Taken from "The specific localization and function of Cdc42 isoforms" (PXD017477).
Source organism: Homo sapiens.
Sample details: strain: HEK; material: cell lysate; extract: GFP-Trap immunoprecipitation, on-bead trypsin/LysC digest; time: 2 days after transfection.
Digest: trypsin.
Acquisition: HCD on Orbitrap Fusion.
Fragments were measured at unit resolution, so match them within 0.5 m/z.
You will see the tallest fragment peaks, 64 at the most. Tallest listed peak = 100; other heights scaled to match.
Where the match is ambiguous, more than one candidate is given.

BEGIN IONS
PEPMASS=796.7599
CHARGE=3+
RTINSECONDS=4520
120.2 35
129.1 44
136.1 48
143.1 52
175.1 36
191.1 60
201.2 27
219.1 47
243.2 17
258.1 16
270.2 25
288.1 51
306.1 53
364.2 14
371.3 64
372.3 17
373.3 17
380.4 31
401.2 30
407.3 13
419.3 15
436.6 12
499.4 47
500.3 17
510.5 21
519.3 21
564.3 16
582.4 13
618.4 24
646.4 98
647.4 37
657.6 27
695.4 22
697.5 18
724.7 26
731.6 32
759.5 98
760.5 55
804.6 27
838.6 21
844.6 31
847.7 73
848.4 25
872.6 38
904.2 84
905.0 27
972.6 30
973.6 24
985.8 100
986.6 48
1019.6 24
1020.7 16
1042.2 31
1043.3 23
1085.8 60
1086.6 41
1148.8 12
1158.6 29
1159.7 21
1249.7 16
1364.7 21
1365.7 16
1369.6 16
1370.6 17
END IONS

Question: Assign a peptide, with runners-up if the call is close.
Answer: SMSLYLSNKDTEFILFKPVR, 99%

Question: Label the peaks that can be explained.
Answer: imm. F at 120.2, imm. Y at 136.1, y1 at 175.1, a2 at 191.1, b2 at 219.1, b3-H2O at 288.1, b3 at 306.1, y3 at 371.3, y3 13C at 372.3, y6^2 at 380.4, b4-H2O at 401.2, b4 at 419.3, y4 at 499.4, y4 13C at 500.3, y8^2 at 510.5, b5-H2O at 564.3, b5 at 582.4, y5 at 646.4, y5 13C at 647.4, y16^3 at 657.6, b6 at 695.4, y6 at 759.5, y6 13C at 760.5, y14-H2O^2 at 838.6, y14^2 at 847.7, y7 at 872.6, y15^2 at 904.2, y16^2 at 985.8, y8 at 1019.6, y8 13C at 1020.7, y17^2 at 1042.2, y18^2 at 1085.8, y9 at 1148.8, y10 at 1249.7, y11 at 1364.7, y11 13C at 1365.7, b12 at 1369.6, b12 13C at 1370.6

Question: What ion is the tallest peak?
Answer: The peak at m/z 985.8 is y16^2: the last 16 residues (YLSNKDTEFILFKPVR), charge 2+.

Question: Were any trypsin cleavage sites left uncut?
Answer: Total missed: 1 (after K9).

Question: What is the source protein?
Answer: Conserved oligomeric Golgi complex subunit 3 (COG3, Q96JB2), residues 767 to 786.